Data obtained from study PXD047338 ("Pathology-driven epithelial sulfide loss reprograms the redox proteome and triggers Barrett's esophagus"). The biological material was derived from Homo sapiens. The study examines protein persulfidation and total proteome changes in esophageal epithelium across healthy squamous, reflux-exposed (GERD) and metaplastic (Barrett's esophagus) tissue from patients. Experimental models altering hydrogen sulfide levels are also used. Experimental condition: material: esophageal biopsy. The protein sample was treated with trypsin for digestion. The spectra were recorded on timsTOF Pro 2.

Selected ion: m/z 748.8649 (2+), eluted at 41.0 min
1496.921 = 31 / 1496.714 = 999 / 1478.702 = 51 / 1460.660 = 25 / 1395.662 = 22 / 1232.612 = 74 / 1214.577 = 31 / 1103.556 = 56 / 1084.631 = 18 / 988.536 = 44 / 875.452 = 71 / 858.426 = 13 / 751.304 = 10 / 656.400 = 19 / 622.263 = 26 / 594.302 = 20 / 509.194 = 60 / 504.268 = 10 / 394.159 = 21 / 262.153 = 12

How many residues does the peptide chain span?
The peptide is 12 residues long.

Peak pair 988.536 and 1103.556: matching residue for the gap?
The residue matching the gap of 115.020 is aspartate (D), residue mass 115.027.

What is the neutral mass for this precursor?
In daltons, 1495.715, from (m/z − 1.00728) × 2.

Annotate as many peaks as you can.
262.153 y2+ | 504.268 y4+ | 875.452 y7+ | 988.536 y8+ | 1103.556 y9+ | 1232.612 y10+ | 1395.662 y11+ | 394.159 b3+ | 509.194 b4+ | 622.263 b5+ | 858.426 y7-NH3+ | 1214.577 y10-H2O+ | 1496.714 parent+

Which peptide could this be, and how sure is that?
TYEDIKENLESR - high

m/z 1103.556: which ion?
The peak at m/z 1103.556 is y9+: the last 9 residues (DIKENLESR), charge 1+.

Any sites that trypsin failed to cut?
The missed-cleavage count is 1, with no cut after K6.

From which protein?
3-mercaptopyruvate sulfurtransferase (MPST, P25325), residues 165 to 176.

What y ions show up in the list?
y2, y4, y7, y8, y9, y10 and y11.